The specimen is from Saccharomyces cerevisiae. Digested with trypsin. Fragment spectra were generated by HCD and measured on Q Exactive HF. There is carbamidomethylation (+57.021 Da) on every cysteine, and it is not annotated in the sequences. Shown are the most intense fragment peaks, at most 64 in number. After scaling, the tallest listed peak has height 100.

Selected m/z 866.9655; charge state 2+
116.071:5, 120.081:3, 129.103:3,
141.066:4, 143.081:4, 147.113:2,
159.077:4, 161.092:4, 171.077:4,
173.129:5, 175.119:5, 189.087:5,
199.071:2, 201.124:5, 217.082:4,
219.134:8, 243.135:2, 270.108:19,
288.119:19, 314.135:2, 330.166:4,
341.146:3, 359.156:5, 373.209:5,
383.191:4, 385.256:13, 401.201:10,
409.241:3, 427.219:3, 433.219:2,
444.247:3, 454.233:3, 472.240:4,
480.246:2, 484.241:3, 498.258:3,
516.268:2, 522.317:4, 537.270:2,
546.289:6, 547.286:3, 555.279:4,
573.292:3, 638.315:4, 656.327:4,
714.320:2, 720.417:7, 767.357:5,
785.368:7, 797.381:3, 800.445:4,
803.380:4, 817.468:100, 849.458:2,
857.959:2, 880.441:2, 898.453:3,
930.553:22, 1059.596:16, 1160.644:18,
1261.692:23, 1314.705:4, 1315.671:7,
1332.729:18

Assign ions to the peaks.
y1 (175.119) | y3 (385.256) | y4 (522.317) | y6 (720.417) | y7 (817.468) | y8 (930.553) | y9 (1059.596) | y10 (1160.644) | y11 (1261.692) | y12 (1332.729) | b2 (159.077) | b3 (288.119) | b4 (401.201) | b5 (472.240) | b6 (573.292) | b8 (803.380) | y7-NH3 (800.445) | b2-H2O (141.066) | b3-H2O (270.108) | b4-H2O (383.191) | b5-H2O (454.233) | b6-H2O (555.279) | b7-H2O (656.327) | b8-H2O (785.368) | b9-H2O (898.453) | a4 (373.209) | a5 (444.247) | p-H2O²⁺ (857.959) | internal-SE-CO (189.087) | internal-SE-H2O (199.071) | internal-SE (217.082) | internal-EI (243.135) | internal-SEI (330.166) | internal-PPTH (433.219)

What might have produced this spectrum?
ASEIATTELPPTHPIR (almost certain, 99%)

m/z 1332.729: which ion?
The peak at m/z 1332.729 is the ion y12, which here means the last 12 residues (ATTELPPTHPIR), charge 1+.